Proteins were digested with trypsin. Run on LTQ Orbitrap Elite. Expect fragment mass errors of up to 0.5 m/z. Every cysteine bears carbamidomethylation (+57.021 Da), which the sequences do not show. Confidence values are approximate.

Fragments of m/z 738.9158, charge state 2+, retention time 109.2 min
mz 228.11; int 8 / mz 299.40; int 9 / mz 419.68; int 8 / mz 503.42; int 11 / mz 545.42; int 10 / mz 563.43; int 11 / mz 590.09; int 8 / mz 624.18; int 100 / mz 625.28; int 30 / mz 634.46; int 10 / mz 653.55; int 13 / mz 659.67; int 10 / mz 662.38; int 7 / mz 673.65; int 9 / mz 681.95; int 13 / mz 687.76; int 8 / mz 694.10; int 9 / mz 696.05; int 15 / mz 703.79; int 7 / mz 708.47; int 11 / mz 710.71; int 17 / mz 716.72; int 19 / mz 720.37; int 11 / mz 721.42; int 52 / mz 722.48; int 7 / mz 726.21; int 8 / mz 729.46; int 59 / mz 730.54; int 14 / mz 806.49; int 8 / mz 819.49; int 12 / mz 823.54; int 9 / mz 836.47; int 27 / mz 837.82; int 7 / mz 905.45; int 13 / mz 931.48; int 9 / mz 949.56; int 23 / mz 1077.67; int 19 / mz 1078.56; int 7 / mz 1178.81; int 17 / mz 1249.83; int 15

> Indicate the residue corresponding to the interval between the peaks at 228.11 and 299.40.
The gap amounts to 71.29; the matching residue is alanine (A) at residue mass 71.04.

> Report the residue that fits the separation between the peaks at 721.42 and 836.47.
The peaks are 115.05 apart, matching aspartate (D) with residue mass 115.03.

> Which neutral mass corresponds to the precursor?
M = (m/z − 1.00728) × 2 = 1475.817 Da.

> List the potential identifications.
NLATQLDSAFIRK
Conf.: very high
Other candidates: nothing close

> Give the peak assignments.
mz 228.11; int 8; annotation b2 / mz 299.40; int 9; annotation b3 / mz 419.68; int 8; annotation ? / mz 503.42; int 11; annotation ? / mz 545.42; int 10; annotation y4-H2O / mz 563.43; int 11; annotation y4 / mz 590.09; int 8; annotation y10 2+ / mz 624.18; int 100; annotation ? / mz 625.28; int 30; annotation ? / mz 634.46; int 10; annotation y5 / mz 653.55; int 13; annotation ? / mz 659.67; int 10; annotation ? / mz 662.38; int 7; annotation ? / mz 673.65; int 9; annotation ? / mz 681.95; int 13; annotation y12 2+ / mz 687.76; int 8; annotation ? / mz 694.10; int 9; annotation ? / mz 696.05; int 15; annotation ? / mz 703.79; int 7; annotation ? / mz 708.47; int 11; annotation ? / mz 710.71; int 17; annotation ? / mz 716.72; int 19; annotation ? / mz 720.37; int 11; annotation ? / mz 721.42; int 52; annotation y6 / mz 722.48; int 7; annotation y6 13C / mz 726.21; int 8; annotation ? / mz 729.46; int 59; annotation p-H2O 2+ / mz 730.54; int 14; annotation ? / mz 806.49; int 8; annotation ? / mz 819.49; int 12; annotation y7-NH3 / mz 823.54; int 9; annotation ? / mz 836.47; int 27; annotation y7 / mz 837.82; int 7; annotation ? / mz 905.45; int 13; annotation ? / mz 931.48; int 9; annotation ? / mz 949.56; int 23; annotation y8 / mz 1077.67; int 19; annotation y9 / mz 1078.56; int 7; annotation y9 13C / mz 1178.81; int 17; annotation y10 / mz 1249.83; int 15; annotation y11

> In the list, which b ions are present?
b2 and b3.